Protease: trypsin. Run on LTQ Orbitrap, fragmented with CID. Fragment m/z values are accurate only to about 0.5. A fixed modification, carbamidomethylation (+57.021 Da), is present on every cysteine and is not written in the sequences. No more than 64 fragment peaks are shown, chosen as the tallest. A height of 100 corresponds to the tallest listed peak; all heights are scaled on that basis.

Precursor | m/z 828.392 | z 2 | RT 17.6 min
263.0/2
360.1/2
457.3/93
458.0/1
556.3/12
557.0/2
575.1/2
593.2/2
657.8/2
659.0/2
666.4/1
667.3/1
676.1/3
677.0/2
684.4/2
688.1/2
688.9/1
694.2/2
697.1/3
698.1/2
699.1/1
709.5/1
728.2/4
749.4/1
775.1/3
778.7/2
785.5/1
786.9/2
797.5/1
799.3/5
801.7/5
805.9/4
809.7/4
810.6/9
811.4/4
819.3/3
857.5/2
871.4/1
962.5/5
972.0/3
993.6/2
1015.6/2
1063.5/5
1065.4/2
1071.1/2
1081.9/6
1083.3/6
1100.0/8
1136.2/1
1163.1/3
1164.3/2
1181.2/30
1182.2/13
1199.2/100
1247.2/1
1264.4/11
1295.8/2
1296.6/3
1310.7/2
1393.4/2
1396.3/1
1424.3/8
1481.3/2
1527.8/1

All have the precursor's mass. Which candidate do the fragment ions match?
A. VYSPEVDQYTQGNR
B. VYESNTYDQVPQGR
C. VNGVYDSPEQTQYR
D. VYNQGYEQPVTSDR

Candidate B. Matching the b and y ions to the spectrum gives 9 for A, 21 for B, 2 for C and 5 for D.

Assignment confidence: 0.99
Peak assignments: y(4) = 457.3; y(5) = 556.3; y(7) = 799.3; y(8) = 962.5; y(9) = 1063.5; y(11) = 1264.4; y(12) = 1393.4; y(12)²⁺ = 697.1; b(2) = 263.0; b(5) = 593.2; b(6) = 694.2; b(10) = 1199.2; b(11) = 1296.6; b(12) = 1424.3; b(13) = 1481.3; b(6)-H2O = 676.1; b(9)-NH3 = 1083.3; b(10)-H2O = 1181.2; precursor-H2O²⁺ = 819.3; b(10)-H2O+i = 1182.2